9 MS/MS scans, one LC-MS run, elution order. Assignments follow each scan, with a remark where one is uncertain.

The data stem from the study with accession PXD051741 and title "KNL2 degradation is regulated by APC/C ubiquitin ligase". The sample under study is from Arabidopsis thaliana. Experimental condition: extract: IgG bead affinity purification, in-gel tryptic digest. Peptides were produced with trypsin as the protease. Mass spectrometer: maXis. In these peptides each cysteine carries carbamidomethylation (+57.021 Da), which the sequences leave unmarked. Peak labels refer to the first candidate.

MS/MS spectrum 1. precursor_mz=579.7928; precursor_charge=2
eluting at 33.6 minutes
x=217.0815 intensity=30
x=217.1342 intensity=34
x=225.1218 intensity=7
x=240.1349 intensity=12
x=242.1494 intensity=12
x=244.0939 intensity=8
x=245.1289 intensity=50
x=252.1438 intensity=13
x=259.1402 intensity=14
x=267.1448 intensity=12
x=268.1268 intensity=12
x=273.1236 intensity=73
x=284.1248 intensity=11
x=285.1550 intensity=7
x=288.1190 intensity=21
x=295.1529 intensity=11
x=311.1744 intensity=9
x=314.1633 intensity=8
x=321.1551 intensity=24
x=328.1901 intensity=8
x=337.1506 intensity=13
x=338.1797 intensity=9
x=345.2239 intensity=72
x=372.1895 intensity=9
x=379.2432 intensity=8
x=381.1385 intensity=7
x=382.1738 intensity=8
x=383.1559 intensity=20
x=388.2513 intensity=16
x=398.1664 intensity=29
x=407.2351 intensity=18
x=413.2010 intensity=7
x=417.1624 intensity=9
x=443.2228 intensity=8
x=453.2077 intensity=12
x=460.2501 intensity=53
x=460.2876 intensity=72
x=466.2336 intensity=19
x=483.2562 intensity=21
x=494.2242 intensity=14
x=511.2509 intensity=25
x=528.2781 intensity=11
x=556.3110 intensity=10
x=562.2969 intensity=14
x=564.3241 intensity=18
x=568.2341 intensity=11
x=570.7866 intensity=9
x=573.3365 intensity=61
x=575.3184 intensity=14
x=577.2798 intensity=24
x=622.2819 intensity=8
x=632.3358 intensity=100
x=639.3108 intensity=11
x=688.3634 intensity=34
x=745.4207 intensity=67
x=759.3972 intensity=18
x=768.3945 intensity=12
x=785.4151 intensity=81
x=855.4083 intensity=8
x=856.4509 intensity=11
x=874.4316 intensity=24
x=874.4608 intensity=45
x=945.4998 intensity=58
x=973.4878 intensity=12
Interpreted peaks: nothing assigned
Peptide matches: unidentified
Measured neutral mass: 1157.571 Da

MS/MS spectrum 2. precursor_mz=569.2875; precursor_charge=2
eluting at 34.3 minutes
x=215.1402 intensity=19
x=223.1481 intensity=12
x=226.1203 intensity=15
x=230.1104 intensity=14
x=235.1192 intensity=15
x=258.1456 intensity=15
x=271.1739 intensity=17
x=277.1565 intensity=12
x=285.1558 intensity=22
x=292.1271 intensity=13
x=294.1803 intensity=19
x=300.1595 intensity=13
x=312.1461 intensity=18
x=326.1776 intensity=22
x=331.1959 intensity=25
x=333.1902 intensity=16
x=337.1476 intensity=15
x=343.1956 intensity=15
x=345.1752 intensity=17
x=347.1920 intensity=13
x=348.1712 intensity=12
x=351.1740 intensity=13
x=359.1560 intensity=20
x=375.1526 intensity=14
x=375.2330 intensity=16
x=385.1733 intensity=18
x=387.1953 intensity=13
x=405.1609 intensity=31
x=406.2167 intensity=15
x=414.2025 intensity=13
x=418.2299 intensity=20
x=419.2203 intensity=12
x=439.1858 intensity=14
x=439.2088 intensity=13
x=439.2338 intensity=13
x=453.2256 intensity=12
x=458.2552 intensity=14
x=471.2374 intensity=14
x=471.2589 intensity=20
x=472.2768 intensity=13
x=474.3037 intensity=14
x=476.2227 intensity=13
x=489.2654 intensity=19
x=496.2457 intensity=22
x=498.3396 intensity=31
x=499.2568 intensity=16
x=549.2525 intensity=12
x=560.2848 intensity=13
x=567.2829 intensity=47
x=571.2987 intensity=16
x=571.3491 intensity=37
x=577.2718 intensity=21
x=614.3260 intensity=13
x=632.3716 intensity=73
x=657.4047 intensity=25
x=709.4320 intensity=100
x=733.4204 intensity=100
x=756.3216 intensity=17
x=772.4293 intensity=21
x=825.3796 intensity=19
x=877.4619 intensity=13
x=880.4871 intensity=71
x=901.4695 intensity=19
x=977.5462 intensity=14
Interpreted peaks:
375.2330: y3 +SIR
474.3037: y4 +V
632.3716: y6 +GT
733.4204: y7 +T
880.4871: y8 +F
977.5462: y9 +P
489.2654: y9^2
405.1609: b3 +CPF
271.1739: y2-NH3
560.2848: prec-H2O^2
258.1456: int(GTV)
345.1752: int(GTVS)
Peptide matches:
1. CPFTGTVSIR, 80%
Measured neutral mass: 1136.560 Da

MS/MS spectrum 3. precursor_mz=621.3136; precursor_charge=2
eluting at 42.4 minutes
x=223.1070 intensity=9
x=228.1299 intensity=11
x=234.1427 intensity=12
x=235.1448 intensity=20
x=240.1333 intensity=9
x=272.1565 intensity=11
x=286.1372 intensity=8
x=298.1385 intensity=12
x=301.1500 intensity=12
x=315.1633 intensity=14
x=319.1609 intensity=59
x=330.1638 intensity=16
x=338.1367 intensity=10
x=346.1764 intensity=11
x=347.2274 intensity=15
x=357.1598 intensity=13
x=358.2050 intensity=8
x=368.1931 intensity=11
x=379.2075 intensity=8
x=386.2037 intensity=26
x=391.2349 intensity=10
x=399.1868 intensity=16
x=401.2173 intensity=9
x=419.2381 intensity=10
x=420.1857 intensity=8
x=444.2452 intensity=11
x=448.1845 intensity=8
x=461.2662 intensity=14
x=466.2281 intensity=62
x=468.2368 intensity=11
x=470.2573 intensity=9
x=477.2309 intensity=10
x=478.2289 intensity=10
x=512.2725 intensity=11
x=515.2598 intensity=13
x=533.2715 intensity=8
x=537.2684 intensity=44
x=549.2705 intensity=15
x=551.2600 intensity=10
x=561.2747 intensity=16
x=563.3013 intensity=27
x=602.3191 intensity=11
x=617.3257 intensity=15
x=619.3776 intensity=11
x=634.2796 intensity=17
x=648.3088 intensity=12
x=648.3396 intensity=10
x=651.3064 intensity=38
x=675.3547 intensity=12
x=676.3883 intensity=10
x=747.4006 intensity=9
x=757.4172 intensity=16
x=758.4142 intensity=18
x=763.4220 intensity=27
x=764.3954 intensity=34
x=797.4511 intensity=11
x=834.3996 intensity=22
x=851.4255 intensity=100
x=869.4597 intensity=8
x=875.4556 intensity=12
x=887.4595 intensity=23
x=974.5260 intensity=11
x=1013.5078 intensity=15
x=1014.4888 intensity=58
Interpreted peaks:
234.1427: y2 +SK
347.2274: y3 +L
563.3013: y5 +TD
676.3883: y6 +L
763.4220: y7 +S
1013.5078: y9 +SY
444.2452: y4-H2O
298.1385: b3-H2O
Peptide matches:
1. EVSYSLTDLSK, 80%
Measured neutral mass: 1240.613 Da

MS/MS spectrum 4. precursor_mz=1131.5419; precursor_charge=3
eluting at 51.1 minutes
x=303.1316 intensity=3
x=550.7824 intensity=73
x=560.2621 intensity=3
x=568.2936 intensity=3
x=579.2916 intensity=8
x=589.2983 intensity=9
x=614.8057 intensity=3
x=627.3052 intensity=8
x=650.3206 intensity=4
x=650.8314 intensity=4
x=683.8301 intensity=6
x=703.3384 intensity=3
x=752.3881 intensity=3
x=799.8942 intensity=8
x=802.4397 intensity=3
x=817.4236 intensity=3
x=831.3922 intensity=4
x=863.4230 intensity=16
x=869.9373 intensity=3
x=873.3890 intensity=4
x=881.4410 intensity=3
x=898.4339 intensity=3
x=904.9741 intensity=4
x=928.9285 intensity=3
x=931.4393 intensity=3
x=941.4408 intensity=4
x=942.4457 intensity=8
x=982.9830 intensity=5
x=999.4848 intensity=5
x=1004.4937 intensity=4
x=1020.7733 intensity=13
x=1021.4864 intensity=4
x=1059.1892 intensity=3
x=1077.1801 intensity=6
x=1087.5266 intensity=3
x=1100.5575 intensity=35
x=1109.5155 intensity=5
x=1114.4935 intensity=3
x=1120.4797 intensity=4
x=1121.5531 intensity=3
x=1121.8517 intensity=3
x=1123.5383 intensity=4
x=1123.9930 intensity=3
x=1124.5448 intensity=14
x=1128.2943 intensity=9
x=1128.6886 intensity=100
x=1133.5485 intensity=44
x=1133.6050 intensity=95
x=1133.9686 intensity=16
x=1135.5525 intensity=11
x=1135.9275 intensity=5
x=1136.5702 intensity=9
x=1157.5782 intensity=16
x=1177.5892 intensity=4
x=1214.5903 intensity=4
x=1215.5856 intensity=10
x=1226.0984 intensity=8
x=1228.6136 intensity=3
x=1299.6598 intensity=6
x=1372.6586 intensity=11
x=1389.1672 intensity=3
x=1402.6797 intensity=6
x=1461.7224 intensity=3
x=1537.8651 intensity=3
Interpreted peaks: nothing assigned
Peptide matches: no confident match
Measured neutral mass: 3391.604 Da

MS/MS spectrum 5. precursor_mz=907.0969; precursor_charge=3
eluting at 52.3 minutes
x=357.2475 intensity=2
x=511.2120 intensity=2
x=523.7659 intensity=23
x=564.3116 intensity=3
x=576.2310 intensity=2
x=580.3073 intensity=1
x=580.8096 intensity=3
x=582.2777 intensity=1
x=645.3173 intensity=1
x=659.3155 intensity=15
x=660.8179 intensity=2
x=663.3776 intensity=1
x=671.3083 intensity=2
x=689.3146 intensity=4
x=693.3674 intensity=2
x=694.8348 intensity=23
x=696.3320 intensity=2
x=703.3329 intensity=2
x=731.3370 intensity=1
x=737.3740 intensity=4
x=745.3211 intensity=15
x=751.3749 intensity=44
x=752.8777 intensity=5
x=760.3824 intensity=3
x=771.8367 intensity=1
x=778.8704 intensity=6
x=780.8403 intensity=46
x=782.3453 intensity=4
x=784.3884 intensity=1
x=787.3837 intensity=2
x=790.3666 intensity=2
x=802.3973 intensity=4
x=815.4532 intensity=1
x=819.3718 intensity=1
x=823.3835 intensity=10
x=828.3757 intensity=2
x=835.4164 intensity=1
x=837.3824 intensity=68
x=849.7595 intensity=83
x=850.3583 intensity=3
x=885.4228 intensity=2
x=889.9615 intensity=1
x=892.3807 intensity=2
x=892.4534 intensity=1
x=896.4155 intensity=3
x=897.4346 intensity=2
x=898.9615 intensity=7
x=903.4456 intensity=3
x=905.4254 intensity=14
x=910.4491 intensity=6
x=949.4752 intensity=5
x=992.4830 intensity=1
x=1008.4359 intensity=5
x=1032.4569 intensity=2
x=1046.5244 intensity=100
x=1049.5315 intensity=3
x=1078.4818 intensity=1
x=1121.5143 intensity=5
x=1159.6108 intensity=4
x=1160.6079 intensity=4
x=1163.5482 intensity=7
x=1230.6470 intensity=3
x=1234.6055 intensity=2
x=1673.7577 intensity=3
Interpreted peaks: nothing assigned
Peptide matches: none found
Measured neutral mass: 2718.269 Da

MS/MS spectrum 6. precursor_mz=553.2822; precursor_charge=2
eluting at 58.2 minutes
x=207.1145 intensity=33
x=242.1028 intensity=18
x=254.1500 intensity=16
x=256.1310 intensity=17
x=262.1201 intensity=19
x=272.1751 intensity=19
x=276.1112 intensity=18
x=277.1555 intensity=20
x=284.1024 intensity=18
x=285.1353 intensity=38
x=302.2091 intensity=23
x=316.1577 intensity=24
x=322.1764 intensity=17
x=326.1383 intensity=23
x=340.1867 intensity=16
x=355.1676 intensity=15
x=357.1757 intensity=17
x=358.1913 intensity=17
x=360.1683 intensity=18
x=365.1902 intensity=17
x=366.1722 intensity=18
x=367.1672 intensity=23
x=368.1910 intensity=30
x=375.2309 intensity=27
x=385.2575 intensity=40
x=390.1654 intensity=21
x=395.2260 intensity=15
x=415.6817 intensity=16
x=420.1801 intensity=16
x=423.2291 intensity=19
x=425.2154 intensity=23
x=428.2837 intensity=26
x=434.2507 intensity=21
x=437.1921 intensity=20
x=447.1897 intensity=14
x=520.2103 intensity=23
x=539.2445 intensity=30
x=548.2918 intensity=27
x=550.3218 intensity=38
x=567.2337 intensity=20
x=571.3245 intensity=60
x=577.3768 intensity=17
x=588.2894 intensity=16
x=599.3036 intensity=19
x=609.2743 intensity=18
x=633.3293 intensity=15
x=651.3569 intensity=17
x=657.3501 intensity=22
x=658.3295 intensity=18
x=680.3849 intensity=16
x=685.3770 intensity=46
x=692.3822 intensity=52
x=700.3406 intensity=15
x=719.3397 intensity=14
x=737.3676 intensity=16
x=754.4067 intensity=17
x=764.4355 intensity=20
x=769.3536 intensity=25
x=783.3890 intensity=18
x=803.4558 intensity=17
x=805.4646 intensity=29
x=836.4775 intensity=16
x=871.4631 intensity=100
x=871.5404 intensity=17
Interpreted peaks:
385.2575: y3 +PLR
571.3245: y4 +W
685.3770: y5 +N
871.4631: y6 +W
207.1145: a2
Peptide matches:
1. SFWNWPLR, 80%
Measured neutral mass: 1104.550 Da

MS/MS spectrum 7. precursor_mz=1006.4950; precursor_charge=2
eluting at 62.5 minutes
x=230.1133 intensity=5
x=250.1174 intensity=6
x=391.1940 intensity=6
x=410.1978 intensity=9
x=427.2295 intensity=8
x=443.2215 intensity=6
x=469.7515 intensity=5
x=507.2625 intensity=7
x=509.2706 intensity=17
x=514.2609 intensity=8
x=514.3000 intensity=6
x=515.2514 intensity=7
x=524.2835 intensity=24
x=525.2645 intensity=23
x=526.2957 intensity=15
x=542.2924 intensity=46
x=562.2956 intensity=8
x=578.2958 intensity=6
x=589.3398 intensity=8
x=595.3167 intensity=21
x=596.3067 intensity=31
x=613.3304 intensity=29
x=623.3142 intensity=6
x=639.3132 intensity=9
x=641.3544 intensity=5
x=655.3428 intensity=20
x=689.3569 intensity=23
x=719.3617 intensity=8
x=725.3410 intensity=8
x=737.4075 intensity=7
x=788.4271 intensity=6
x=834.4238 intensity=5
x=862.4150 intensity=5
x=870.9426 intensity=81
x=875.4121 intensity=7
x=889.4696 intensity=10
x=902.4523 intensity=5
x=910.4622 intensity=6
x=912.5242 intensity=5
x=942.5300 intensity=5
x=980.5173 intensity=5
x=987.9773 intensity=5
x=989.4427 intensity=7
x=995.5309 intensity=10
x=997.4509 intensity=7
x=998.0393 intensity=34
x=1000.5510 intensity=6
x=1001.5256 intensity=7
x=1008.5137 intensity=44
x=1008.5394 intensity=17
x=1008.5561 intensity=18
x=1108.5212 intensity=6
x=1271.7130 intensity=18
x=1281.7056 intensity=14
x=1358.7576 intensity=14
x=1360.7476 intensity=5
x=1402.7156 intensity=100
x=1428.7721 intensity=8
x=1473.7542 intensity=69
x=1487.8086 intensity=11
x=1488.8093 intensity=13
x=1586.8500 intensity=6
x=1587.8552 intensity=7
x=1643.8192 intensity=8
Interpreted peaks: nothing assigned
Peptide matches: unassigned
Measured neutral mass: 2010.975 Da
Several fragments fit a peptide of similar m/z: QANLVESPAQLLLETASTK [z=2] - b4 427.2295, b5 526.2957, b6 655.3428, b9 910.4622, y12 1271.7130, y13 1358.7576

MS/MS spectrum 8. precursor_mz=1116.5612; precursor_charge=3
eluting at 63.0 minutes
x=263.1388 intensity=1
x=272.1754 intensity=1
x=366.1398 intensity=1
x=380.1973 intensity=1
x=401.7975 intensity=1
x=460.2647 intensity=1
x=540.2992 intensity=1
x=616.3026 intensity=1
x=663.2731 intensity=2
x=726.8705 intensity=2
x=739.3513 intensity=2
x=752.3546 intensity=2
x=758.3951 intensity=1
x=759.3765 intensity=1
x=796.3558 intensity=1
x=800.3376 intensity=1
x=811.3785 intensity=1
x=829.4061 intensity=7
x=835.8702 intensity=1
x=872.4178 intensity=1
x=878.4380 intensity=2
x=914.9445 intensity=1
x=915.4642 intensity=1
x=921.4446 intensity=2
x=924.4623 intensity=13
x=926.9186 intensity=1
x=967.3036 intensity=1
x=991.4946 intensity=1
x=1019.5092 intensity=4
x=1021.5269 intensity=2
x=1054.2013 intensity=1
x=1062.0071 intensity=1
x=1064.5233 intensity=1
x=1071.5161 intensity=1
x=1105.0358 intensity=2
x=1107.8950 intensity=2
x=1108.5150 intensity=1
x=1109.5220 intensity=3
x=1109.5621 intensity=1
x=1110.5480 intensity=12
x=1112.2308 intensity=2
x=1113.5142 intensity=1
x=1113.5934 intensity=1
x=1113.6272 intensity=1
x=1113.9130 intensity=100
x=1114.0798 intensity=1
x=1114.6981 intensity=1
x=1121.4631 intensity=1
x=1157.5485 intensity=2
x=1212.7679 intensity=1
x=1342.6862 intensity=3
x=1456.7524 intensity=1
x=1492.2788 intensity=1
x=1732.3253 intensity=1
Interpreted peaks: nothing assigned
Peptide matches: not identified
Measured neutral mass: 3346.662 Da

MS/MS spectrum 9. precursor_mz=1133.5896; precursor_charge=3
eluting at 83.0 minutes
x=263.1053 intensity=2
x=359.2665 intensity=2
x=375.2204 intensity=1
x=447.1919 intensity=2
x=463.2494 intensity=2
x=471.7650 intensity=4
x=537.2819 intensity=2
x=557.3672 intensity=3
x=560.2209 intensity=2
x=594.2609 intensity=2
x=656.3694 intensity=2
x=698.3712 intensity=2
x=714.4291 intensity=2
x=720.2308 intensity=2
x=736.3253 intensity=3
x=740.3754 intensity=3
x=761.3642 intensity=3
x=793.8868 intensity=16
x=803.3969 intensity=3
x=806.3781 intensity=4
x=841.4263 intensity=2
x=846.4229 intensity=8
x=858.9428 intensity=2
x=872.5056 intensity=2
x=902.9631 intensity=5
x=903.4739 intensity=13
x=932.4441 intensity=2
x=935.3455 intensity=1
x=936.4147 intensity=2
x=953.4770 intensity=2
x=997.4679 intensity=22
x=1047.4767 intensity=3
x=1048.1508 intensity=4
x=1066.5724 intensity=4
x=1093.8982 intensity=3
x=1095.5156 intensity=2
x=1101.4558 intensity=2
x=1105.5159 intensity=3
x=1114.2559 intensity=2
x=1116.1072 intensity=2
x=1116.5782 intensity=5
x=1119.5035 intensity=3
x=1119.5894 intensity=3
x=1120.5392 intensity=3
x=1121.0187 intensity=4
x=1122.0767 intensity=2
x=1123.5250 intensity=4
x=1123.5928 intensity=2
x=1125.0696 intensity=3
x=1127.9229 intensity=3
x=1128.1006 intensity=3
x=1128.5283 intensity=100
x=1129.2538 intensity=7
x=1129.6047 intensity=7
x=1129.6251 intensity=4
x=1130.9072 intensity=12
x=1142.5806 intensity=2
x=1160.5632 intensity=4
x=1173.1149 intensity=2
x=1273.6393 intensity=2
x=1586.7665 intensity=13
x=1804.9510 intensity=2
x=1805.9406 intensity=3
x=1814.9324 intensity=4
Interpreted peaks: nothing assigned
Peptide matches: not identified
Measured neutral mass: 3397.747 Da